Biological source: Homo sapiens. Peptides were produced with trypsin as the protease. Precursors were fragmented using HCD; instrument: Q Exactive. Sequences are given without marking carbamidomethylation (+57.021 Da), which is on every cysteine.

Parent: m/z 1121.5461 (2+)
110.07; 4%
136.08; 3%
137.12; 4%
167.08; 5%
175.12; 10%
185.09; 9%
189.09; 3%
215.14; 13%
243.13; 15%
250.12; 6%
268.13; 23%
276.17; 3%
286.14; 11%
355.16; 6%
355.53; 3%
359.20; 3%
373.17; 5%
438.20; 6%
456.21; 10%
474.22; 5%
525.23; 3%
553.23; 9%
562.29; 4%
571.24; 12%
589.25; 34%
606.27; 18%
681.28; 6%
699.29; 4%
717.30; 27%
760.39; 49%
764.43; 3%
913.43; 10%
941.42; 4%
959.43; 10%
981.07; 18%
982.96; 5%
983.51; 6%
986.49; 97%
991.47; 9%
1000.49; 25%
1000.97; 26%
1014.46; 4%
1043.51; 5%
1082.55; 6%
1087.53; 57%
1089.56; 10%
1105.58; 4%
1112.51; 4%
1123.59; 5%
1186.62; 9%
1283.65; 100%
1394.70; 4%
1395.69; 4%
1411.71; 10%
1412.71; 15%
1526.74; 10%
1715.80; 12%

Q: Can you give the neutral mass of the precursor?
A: With 1.00728 as the proton mass, (m/z − 1.00728) × 2 = 2241.078 Da.

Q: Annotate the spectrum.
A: y12 1283.65 | y9 986.49 | y10 1087.53 | y7 760.39 | internal-PSTSTD 589.25 | y19^2 1000.49 | internal-PST-H2O 268.13 | b2 243.13 | y13 isotope 1412.71 | a2 215.14 | internal-PST 286.14 | y14 1526.74 | y1 175.12 | y13 1411.71 | b9 959.43 | y19-H2O^2 991.47 | internal-PS 185.09 | y11 1186.62 | internal-PS-H2O 167.08 | internal-PSTS 373.17 | y13-NH3 1394.70 | b9-H2O 941.42 | y5 562.29 | y2 276.17 | internal-ST 189.09

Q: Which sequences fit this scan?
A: LEPSTSTDQPVTPEPTSQATR
Assignment confidence: high
Not ruled out: n/a

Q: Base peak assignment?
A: m/z 1283.65 is identified as y12, representing the last 12 residues (PVTPEPTSQATR), charge 1+.

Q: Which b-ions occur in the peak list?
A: b2 and b9.